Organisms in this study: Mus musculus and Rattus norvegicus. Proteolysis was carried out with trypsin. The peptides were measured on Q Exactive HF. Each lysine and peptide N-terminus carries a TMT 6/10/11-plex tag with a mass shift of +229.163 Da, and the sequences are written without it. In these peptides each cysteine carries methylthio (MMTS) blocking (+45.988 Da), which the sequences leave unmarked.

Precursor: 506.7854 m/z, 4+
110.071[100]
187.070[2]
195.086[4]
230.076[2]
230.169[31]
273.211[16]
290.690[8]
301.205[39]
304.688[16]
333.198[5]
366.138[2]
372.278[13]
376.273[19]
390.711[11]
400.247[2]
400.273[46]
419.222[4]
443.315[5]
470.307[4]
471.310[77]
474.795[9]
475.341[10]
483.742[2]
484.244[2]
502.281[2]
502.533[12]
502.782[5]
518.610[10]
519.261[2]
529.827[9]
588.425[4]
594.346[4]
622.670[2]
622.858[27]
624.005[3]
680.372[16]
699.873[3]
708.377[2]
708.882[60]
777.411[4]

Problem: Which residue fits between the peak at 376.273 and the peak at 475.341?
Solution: The gap is 99.068, which matches valine (V), residue mass 99.068.

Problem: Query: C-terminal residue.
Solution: K, lysine.

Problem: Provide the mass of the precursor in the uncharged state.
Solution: Subtract 1.00728 from the m/z and multiply the result by 4: 2023.112 Da.

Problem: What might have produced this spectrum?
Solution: AVAHGDGEAQRDLVK, probability 0.99

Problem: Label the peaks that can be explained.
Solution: 376.273: y1 | 475.341: y2 | 588.425: y3 | 529.827: y7^2+ | 594.346: y8^2+ | 622.858: y9^2+ | 680.372: y10^2+ | 708.882: y11^2+ | 777.411: y12^2+ | 518.610: y12^3+ | 301.205: b1 | 400.273: b2 | 471.310: b3 | 304.688: b4^2+ | 333.198: b5^2+ | 390.711: b6^2+ | 419.222: b7^2+ | 483.742: b8^2+ | 519.261: b9^2+ | 699.873: y11-H2O^2+ | 273.211: a1 | 372.278: a2 | 443.315: a3 | 502.281: precursor-H2O^4+ | 502.533: precursor-NH3^4+ | 187.070: internal GE | 195.086: internal HG | 230.076: internal GDG | 110.071: Imm-H | 230.169: tag ion | 484.244: b8^2+ 13C | 502.782: precursor-NH3^4+ 13C

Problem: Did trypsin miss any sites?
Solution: 1: after R11.

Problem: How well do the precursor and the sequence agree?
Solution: Compared with the calculated m/z (506.7877), the error amounts to -4.5 ppm.